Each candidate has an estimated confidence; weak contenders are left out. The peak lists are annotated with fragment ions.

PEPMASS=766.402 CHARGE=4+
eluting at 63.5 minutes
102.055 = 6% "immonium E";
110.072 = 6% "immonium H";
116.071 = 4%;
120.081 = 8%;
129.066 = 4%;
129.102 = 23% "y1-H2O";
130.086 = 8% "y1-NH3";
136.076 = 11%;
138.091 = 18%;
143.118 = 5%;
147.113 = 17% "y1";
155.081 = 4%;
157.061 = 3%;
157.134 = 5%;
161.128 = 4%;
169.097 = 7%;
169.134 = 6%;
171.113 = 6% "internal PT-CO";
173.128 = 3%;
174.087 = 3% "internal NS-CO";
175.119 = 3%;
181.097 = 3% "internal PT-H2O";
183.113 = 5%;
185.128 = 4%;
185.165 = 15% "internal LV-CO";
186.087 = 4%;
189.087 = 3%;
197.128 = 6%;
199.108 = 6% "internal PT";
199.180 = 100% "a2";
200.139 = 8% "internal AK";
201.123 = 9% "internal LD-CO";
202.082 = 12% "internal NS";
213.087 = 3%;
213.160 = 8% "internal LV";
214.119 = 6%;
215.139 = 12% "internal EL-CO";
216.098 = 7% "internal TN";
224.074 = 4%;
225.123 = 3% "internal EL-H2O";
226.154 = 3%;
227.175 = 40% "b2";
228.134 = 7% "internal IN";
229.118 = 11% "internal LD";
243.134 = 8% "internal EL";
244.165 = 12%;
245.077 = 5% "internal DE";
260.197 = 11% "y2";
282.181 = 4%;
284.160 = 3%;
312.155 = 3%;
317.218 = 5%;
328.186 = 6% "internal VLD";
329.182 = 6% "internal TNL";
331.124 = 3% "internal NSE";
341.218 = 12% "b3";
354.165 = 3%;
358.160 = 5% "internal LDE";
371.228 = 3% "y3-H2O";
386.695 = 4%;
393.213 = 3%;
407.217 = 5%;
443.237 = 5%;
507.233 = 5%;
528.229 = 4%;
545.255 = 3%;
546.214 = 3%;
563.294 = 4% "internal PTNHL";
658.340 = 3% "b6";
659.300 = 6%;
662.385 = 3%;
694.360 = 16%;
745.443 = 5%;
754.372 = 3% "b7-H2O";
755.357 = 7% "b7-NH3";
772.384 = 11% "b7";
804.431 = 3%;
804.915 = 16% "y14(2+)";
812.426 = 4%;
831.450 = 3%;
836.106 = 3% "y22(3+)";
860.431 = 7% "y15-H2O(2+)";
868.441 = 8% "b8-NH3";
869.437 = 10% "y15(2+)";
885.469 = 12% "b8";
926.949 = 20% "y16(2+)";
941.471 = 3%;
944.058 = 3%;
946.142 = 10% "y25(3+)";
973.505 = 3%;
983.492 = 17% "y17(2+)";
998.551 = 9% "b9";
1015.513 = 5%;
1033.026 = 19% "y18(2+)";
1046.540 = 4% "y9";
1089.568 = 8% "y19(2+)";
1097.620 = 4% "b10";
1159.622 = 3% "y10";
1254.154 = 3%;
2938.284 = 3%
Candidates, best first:
1) LINSETNLLVLDEPTNHLDVDAKEELK [near certain]
Formula: C133H220N34O48
Share of listed intensity explained: 69%

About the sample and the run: Origin (species): Bacillus subtilis subsp. subtilis str. 168. The sample: strain: 168; material: cell debris (insoluble fraction); treatment: in-cell crosslinking with DSSO; fraction: SCX 7, SEC 7. Protease: trypsin. Acquisition instrument: Q Exactive HF.